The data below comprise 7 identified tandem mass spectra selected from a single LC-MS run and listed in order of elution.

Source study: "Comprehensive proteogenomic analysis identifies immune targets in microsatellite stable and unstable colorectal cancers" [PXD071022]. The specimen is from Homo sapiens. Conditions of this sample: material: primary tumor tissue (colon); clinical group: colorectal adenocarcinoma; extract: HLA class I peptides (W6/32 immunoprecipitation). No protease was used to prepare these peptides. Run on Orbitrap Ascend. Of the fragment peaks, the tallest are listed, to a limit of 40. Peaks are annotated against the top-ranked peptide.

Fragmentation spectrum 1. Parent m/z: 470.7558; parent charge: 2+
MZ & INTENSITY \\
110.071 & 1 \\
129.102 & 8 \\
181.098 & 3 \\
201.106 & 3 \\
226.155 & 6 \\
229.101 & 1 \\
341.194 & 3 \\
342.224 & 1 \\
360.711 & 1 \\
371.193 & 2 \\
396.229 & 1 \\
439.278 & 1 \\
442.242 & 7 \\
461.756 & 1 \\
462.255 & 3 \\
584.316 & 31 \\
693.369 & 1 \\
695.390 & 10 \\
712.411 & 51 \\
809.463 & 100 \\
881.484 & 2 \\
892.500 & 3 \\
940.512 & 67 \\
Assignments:
| m/z | ion |
|---|---|
| 371.193 | y4+ |
| 584.316 | y6+ +GR |
| 712.411 | y7+ +K |
| 809.463 | y8+ +P |
| 229.101 | b2+ +MP |
| 695.390 | y7-NH3+ |
| 396.229 | y8-H2O++ |
| 201.106 | a2+ |
| 226.155 | internal PK |
| 342.224 | internal KGR |
| 439.278 | internal PKGR |
Candidates, best first:
* MPKGRPPSA | very high
PTMs: none | Theoretical neutral mass: 939.4960 Da | Explained intensity: 68% | Species: Homo sapiens

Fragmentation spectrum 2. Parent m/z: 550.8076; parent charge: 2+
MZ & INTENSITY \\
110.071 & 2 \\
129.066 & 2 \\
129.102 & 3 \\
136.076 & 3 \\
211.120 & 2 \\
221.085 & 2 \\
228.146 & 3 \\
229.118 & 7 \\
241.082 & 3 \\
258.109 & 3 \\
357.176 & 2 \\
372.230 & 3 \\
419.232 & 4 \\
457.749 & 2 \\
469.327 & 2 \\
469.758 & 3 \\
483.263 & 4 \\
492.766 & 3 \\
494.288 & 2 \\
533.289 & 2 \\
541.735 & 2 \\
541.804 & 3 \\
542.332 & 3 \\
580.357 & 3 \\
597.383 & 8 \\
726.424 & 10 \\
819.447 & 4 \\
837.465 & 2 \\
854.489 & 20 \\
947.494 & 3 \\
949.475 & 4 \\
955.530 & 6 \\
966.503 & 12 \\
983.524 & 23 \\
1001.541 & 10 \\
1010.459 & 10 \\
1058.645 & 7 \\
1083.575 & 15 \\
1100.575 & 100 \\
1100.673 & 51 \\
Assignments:
| m/z | ion |
|---|---|
| 228.146 | b2+ +AR |
| 469.327 | b4+ +KL |
| 597.383 | b5+ +Q |
| 726.424 | b6+ +E |
| 854.489 | b7+ +Q |
| 983.524 | b8+ +E |
| 229.118 | y2-H2O+ |
| 357.176 | y3-H2O+ |
| 211.120 | b2-NH3+ |
| 580.357 | b5-NH3+ |
| 837.465 | b7-NH3+ |
| 419.232 | b7-NH3++ |
| 966.503 | b8-NH3+ |
| 483.263 | b8-H2O++ |
| 955.530 | a8+ |
| 541.804 | parent-H2O++ |
Candidates, best first:
* ARKLQEQEV | very high
PTMs: none | Theoretical neutral mass: 1099.5986 Da | Explained intensity: 32% | Species: Homo sapiens

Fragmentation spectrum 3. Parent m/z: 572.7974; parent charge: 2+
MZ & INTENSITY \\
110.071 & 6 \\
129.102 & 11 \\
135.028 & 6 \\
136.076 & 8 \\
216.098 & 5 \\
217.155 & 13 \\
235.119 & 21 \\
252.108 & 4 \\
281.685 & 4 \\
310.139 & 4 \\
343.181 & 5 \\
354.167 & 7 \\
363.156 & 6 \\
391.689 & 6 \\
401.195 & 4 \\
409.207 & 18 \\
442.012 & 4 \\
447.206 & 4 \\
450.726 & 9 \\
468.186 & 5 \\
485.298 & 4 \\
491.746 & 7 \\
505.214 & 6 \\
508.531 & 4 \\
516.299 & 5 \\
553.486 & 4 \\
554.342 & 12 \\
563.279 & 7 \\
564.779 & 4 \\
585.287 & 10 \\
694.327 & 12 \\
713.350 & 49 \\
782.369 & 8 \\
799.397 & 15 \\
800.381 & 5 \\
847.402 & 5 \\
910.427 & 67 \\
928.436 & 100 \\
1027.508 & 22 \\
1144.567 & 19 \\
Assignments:
| m/z | ion |
|---|---|
| 217.155 | y2+ +VV |
| 235.119 | b2+ +HP |
| 585.287 | b5+ +HNV |
| 713.350 | b6+ +Q |
| 800.381 | b7+ +S |
| 928.436 | b8+ +Q |
| 1027.508 | b9+ +V |
| 354.167 | b3-H2O+ |
| 782.369 | b7-H2O+ |
| 391.689 | b7-H2O++ |
| 910.427 | b8-H2O+ |
| 216.098 | internal QS |
| 252.108 | internal HN |
| 110.071 | Imm-H |
Candidates, best first:
* HPHNVQSQVV | very high
PTMs: none | Theoretical neutral mass: 1143.5785 Da | Explained intensity: 63% | Species: Homo sapiens

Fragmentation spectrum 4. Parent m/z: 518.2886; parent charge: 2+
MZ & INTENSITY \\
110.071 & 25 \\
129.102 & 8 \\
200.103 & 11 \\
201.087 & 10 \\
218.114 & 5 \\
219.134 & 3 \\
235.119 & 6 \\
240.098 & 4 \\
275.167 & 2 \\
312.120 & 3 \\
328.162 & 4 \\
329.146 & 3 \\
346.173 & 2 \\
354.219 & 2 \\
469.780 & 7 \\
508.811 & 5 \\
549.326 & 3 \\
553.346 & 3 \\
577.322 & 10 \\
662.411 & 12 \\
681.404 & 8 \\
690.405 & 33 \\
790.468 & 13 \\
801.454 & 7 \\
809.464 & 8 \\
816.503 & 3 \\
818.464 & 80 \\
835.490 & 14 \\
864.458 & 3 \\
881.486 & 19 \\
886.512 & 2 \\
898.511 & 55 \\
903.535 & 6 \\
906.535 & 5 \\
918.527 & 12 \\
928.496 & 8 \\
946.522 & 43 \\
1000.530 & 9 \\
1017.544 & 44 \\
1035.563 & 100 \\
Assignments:
| m/z | ion |
|---|---|
| 218.114 | y2+ +QA |
| 346.173 | y3+ +Q |
| 801.454 | y7+ |
| 898.511 | y8+ +P |
| 235.119 | b2+ +HP |
| 577.322 | b5+ +RSV |
| 690.405 | b6+ +I |
| 818.464 | b7+ +Q |
| 946.522 | b8+ +Q |
| 200.103 | y2-H2O+ |
| 201.087 | y2-NH3+ |
| 328.162 | y3-H2O+ |
| 329.146 | y3-NH3+ |
| 881.486 | y8-NH3+ |
| 549.326 | a5+ |
| 662.411 | a6+ |
| 790.468 | a7+ |
| 918.527 | a8+ |
| 553.346 | internal PRSVI |
| 681.404 | internal PRSVIQ |
| 110.071 | Imm-H |
Candidates, best first:
* HPRSVIQQA | very high
PTMs: none | Theoretical neutral mass: 1034.5621 Da | Explained intensity: 61% | Species: Homo sapiens

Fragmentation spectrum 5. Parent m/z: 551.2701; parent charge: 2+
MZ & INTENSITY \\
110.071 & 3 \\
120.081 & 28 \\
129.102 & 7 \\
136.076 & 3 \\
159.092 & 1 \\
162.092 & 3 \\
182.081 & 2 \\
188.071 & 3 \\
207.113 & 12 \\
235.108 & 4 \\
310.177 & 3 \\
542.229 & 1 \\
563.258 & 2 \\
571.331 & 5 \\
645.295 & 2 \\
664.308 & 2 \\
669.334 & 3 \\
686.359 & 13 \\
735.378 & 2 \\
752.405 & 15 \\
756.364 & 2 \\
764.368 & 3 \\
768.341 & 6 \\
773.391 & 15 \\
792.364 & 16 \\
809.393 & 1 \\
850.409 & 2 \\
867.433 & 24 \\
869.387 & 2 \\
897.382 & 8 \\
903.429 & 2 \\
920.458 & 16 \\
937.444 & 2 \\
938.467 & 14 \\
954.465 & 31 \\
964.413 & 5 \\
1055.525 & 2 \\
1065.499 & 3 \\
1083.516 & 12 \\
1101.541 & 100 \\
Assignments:
| m/z | ion |
|---|---|
| 182.081 | y1+ +Y |
| 310.177 | y2+ +K |
| 752.405 | y6+ |
| 867.433 | y7+ +D |
| 954.465 | y8+ +S |
| 235.108 | b2+ +FS |
| 563.258 | b5+ +DGR |
| 664.308 | b6+ +T |
| 792.364 | b7+ +Q |
| 920.458 | b8+ +K |
| 735.378 | y6-NH3+ |
| 850.409 | y7-NH3+ |
| 937.444 | y8-NH3+ |
| 903.429 | b8-NH3+ |
| 207.113 | a2+ |
| 764.368 | a7+ |
| 120.081 | Imm-F |
| 136.076 | Imm-Y |
Candidates, best first:
* FSDGRTQKY | very high
PTMs: none | Theoretical neutral mass: 1100.5251 Da | Explained intensity: 45% | Species: Homo sapiens

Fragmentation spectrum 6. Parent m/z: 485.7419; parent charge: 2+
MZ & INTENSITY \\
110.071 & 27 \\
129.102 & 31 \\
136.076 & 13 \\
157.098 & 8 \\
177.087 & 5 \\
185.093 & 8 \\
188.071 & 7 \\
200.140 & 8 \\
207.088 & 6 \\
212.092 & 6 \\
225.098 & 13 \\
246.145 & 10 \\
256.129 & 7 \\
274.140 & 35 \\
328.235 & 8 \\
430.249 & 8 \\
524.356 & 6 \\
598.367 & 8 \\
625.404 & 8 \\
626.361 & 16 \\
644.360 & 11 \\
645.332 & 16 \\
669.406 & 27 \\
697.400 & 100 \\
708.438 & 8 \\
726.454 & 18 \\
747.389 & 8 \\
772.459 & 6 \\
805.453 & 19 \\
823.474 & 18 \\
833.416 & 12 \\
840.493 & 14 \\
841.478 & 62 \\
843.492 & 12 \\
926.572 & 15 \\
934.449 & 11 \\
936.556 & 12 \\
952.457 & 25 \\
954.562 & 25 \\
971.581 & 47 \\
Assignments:
| m/z | ion |
|---|---|
| 645.332 | y6+ |
| 833.416 | y8+ +ST |
| 225.098 | b2+ +HS |
| 207.088 | b2-H2O+ |
| 110.071 | Imm-H |
Candidates, best first:
* HSTPTKGGW | high
PTMs: none | Theoretical neutral mass: 969.4668 Da | Explained intensity: 10% | Species: Homo sapiens
Looks chimeric with: KAKPVTTNL [z=2] - b2+ 200.140, y2+ 246.145, b3+ 328.235, b5+ 524.356, b6+ 625.404, y6+ 644.360, b7+ 726.454, y7+ 772.459, b8+ 840.493, y8+ 843.492

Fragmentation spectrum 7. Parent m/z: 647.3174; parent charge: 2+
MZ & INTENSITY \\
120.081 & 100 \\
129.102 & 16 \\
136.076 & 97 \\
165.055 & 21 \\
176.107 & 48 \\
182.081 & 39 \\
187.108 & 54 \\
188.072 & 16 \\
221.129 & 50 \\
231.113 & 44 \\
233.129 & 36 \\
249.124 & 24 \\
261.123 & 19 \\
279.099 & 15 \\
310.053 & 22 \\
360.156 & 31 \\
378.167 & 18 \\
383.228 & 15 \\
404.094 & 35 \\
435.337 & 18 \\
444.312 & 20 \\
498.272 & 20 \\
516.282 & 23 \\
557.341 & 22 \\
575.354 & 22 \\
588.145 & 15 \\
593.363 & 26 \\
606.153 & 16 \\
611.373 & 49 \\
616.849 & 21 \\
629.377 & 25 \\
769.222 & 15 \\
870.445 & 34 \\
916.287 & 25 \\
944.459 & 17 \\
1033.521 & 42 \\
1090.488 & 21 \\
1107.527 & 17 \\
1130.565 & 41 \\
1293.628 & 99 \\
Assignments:
| m/z | ion |
|---|---|
| 187.108 | y2+ +PA |
| 870.445 | y8+ |
| 1130.565 | y10+ +PY |
| 261.123 | b2+ +YP |
| 1107.527 | b9+ |
| 233.129 | a2+ |
| 1293.628 | parent+ |
| 120.081 | Imm-F |
| 136.076 | Imm-Y |
Candidates, best first:
* YPYGLQTFHPA | high
PTMs: none | Theoretical neutral mass: 1292.6190 Da | Explained intensity: 39% | Species: Homo sapiens